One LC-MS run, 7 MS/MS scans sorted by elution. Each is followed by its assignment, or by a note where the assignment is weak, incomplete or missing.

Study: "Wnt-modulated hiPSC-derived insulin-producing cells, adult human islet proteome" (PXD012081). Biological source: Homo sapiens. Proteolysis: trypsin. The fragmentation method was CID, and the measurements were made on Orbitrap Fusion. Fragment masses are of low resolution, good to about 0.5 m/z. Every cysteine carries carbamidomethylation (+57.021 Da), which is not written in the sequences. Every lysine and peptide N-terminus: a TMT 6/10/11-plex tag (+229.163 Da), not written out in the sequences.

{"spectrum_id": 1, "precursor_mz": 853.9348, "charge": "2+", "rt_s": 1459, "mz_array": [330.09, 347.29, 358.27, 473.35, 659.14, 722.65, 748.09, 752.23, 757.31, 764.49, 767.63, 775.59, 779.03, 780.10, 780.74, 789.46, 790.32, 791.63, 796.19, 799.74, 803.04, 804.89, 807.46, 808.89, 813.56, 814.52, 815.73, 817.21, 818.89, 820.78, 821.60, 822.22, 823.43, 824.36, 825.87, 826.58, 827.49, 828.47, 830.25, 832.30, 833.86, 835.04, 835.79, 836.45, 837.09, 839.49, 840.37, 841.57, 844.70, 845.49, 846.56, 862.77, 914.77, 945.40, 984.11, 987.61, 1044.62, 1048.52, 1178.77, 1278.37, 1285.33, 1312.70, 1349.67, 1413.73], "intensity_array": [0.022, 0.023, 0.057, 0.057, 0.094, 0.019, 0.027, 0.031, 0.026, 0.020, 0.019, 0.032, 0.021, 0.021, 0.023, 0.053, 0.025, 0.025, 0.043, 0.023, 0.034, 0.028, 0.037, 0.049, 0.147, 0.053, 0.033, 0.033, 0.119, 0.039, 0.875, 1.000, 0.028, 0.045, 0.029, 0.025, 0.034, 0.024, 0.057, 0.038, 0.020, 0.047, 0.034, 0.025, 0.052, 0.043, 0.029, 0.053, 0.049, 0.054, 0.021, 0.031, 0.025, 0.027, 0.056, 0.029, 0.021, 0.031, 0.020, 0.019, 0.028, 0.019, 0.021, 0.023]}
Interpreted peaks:
- 473.35: y2
- 1048.52: y7
- 1349.67: y10
- 659.14: b4
- 813.56: b6
- 814.52: b6 iso1
Possible peptides:
* QATEGPCNM(+15.99)PK | 35%

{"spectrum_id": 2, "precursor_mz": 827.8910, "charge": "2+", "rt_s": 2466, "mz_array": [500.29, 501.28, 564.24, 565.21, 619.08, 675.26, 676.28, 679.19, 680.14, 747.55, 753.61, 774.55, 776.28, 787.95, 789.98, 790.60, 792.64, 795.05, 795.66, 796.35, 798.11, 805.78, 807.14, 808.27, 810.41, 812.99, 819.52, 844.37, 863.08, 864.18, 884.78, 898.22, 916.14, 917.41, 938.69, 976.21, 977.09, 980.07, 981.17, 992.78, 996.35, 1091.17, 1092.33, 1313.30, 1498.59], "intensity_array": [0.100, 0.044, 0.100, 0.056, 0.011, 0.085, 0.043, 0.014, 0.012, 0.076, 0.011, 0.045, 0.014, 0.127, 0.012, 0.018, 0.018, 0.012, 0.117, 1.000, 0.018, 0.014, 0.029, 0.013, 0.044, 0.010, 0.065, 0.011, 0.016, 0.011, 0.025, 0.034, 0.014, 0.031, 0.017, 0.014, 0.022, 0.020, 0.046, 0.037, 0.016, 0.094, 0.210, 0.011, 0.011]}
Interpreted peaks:
- 564.24: y4
- 675.26: b4
- 1091.17: b8
- 819.52: precursor-NH3^2+
- 676.28: b4 iso1
Possible peptides:
* LCGDTSLN(+0.98)NM(+15.99)QR | 45%
* LCGDTSLNNM(+15.99)Q(+0.98)R | 5%
Same sequence; the site is what is uncertain.

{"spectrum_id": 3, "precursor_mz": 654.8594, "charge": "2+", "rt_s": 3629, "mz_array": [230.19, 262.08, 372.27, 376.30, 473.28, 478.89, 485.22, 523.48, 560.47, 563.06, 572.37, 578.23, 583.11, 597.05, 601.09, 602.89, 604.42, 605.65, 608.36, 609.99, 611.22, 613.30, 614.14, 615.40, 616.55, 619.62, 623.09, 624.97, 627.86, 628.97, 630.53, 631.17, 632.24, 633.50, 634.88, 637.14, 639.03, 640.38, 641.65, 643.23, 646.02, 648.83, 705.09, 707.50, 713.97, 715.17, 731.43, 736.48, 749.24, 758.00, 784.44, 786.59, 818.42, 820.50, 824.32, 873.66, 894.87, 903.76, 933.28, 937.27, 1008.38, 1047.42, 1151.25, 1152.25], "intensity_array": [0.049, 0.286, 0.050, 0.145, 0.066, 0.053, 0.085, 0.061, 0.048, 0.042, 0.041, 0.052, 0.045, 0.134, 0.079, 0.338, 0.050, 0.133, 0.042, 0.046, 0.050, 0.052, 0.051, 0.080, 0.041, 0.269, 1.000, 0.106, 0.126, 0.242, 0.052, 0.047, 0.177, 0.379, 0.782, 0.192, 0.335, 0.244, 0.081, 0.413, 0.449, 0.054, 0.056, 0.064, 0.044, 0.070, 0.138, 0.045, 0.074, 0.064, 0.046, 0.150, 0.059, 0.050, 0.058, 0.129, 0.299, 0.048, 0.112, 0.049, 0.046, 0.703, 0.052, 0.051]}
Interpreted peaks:
- 262.08: y2
- 376.30: y3
- 578.23: y5
- 824.32: y7
- 937.27: y8
- 1008.38: y9
- 372.27: b2
- 485.22: b3
- 632.24: b4
- 731.43: b5
- 818.42: b6
- 933.28: b7
- 1047.42: b8
- 604.42: a4
- 646.02: precursor-H2O^2+
Possible peptides:
* AALFVSN(+0.98)NSR | 75%
* AALFVSNN(+0.98)SR | 25%
Same sequence; the site is what is uncertain.

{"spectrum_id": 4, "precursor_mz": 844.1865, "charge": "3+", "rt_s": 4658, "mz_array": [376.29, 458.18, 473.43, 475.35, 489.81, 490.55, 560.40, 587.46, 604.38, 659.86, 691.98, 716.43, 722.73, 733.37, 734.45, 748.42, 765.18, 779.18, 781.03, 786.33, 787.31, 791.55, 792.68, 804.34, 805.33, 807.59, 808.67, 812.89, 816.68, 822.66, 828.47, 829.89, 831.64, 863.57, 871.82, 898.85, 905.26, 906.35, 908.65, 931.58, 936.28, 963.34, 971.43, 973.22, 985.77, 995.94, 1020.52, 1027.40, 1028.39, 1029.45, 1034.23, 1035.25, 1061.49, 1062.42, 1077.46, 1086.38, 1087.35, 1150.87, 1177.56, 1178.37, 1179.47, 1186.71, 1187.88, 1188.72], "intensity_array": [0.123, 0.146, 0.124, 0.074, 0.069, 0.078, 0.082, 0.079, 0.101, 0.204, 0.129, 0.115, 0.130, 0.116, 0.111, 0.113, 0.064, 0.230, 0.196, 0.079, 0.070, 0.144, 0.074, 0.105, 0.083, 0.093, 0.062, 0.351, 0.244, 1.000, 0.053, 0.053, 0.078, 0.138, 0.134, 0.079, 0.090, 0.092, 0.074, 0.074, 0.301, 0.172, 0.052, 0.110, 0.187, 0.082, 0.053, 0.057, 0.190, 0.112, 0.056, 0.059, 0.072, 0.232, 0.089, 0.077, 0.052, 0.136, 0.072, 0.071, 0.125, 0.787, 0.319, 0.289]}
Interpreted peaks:
- 376.29: y1
- 473.43: y2
- 560.40: y3
- 722.73: y9^2+
- 587.46: b1
- 828.47: b3
- 779.18: b7^2+
- 807.59: b8^2+
- 871.82: b9^2+
- 936.28: b10^2+
- 985.77: b11^2+
Possible peptides:
* KQIEELKGQEVSPK picked at isotope +1 | 99%

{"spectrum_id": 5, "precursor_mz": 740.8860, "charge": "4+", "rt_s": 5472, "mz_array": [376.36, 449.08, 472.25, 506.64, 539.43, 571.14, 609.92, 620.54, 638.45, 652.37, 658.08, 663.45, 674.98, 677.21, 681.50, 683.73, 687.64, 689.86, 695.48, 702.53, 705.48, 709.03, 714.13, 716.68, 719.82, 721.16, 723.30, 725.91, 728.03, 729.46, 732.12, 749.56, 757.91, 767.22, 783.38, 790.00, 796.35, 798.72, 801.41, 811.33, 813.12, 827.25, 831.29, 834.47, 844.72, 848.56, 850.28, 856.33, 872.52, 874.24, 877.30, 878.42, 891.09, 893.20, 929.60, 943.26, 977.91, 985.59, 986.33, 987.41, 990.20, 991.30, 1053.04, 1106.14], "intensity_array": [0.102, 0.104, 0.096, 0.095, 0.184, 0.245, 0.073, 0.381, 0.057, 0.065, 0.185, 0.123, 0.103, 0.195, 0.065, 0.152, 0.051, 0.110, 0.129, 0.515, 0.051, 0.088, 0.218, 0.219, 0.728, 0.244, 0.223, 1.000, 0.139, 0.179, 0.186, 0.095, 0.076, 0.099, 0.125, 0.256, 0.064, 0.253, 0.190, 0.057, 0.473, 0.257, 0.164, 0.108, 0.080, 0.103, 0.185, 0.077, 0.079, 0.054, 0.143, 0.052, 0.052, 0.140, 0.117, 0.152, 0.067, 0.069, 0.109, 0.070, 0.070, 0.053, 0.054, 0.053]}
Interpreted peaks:
- 376.36: y1
- 449.08: y3^2+
- 620.54: y6^2+
- 677.21: y7^2+
- 798.72: y9^2+
- 986.33: y12^2+
- 877.30: b6
- 609.92: b9^2+
- 878.42: b6 iso1
Possible peptides:
* TSQN(+0.98)SELNNM(+15.99)QDLVEDYKK | 35%
* TSQNSELNN(+0.98)M(+15.99)QDLVEDYKK | 15%
* TSQNSELN(+0.98)NM(+15.99)QDLVEDYKK | 5%
* TSQ(+0.98)NSELNNM(+15.99)QDLVEDYKK | 5%
Same sequence; the site is what is uncertain.

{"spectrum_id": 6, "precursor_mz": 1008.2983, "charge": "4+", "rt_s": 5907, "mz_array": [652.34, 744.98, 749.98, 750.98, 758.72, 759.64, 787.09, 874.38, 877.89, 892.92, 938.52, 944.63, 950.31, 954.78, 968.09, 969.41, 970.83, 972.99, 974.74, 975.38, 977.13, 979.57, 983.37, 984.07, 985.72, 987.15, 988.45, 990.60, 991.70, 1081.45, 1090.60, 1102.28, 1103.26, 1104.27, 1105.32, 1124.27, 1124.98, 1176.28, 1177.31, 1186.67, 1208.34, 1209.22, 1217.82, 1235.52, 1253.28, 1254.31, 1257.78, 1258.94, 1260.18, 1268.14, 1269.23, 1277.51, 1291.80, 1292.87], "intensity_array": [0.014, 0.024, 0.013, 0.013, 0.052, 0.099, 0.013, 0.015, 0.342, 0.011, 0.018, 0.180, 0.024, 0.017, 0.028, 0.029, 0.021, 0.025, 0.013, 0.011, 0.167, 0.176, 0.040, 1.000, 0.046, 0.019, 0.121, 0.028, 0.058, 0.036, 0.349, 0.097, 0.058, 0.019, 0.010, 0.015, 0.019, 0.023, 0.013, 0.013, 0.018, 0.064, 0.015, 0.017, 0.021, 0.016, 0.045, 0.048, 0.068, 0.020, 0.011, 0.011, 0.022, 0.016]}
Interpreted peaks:
- 1090.60: y16^2+
- 1257.78: y19^2+
- 977.13: y21^3+
- 1102.28: b8
- 758.72: b10^2+
- 969.41: b7-H2O
- 877.89: b13-H3PO4^2+
- 984.07: precursor-H3PO4^4+
- 1103.26: b8 iso1
Possible peptides:
* STAQQELDGKPAS(+79.97)PTPVIVASHTANKEEK | 55%
* STAQQELDGKPASPT(+79.97)PVIVASHTANKEEK | 30%
Same sequence; the site is what is uncertain.

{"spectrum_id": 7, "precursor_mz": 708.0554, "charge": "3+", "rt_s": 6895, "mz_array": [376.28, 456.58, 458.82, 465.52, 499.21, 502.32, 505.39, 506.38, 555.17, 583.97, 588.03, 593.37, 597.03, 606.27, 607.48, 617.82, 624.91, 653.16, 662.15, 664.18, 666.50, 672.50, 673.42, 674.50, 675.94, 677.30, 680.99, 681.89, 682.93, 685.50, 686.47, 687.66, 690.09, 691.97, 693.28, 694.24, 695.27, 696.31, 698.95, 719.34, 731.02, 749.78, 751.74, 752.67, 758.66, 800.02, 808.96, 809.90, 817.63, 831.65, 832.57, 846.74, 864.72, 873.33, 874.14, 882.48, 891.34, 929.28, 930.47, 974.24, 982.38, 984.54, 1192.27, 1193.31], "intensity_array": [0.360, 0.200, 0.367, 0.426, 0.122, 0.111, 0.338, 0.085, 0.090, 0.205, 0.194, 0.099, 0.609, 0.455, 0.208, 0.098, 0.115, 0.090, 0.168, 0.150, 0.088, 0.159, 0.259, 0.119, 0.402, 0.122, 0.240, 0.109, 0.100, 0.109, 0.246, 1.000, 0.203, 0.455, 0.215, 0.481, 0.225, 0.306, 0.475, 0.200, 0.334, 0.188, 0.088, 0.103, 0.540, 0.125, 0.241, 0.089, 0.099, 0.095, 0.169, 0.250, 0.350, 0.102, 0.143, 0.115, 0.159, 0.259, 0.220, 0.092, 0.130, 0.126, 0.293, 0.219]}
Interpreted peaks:
- 376.28: y1
- 505.39: y2
- 606.27: y3
- 719.34: y4
- 832.57: y5
- 465.52: y6^2+
- 694.24: b4
- 597.03: b9^2+
- 758.66: b12^2+
- 808.96: b13^2+
- 873.33: b14^2+
- 800.02: b13-H2O^2+
- 506.38: y2 iso1
- 695.27: b4 iso1
Possible peptides:
* DTFTPSGQEPILTEK picked at isotope +1 | 99%